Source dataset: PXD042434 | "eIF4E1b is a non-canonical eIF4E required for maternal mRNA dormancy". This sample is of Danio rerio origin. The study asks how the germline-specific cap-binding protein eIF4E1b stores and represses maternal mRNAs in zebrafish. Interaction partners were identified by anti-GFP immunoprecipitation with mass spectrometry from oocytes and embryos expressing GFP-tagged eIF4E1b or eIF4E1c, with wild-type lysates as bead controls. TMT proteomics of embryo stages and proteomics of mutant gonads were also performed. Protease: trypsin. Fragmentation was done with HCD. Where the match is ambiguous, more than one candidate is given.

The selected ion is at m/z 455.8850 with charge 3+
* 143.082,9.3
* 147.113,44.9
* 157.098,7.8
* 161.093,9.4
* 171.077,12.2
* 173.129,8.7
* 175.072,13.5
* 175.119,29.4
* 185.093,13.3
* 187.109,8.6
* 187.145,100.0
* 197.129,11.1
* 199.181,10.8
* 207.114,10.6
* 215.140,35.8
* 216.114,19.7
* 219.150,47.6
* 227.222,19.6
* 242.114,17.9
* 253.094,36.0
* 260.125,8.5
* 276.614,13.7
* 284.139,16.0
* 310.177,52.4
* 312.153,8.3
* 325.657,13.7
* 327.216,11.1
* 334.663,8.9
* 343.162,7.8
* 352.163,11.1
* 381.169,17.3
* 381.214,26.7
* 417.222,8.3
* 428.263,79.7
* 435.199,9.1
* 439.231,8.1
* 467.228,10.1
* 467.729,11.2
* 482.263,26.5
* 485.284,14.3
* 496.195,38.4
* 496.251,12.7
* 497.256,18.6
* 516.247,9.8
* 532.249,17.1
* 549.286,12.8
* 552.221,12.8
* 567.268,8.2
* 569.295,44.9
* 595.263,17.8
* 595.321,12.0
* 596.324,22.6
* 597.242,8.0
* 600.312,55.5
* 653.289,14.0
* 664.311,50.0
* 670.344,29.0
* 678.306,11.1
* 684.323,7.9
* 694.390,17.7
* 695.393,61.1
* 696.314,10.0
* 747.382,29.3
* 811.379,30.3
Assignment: GWHDVTTSTAYK (very strong)
Precursor mass error: -2.1 ppm; Share of listed intensity explained: 28%; Protein's organism: Danio rerio; Precursor neutral mass: 1364.633 Da
Ions assigned:
ion	m/z
y1	147.113
a2	216.114
STA-H2O internal	242.114
STA internal	260.125
y2	310.177
HDV internal	352.163
b3	381.169
y3	381.214
y4	482.263
b4	496.195
a5	567.268
y5	569.295
b5	595.263
y6	670.344
b6-H2O	678.306
b6	696.314